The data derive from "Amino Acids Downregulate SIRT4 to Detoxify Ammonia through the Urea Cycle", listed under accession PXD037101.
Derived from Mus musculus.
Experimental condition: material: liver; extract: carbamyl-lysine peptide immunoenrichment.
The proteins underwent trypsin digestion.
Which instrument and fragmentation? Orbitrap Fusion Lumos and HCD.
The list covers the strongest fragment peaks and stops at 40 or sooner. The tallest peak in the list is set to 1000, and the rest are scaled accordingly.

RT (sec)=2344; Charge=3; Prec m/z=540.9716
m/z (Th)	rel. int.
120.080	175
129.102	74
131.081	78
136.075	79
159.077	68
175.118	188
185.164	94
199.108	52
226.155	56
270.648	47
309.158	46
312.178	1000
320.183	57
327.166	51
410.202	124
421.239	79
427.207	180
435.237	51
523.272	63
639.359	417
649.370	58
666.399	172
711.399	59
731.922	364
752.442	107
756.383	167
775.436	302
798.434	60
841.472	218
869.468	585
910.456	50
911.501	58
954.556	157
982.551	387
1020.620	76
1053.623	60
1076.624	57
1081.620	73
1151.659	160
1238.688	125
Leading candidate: ASMVRPGGLLVIDHR
Estimated confidence: 0.99
Other contenders: none found
Modified residues: none | Formula: C70H121N23O19S | Calculated monoisotopic mass: 1619.8930 Da | Bonds covered: 11 of 14 | Taxon: Mus musculus
Peak labels: y1 at 175.12, y2 at 312.18, y3 at 427.21, y4²⁺ at 270.65, y5 at 639.36, y5²⁺ at 320.18, y6 at 752.44, y10 at 1076.62, y12²⁺ at 666.40, y13²⁺ at 731.92, y14²⁺ at 775.44, b2 at 159.08, b8 at 756.38, b9 at 869.47, b9²⁺ at 435.24, b10 at 982.55, b11 at 1081.62, a2 at 131.08, a9 at 841.47, a10 at 954.56, a11 at 1053.62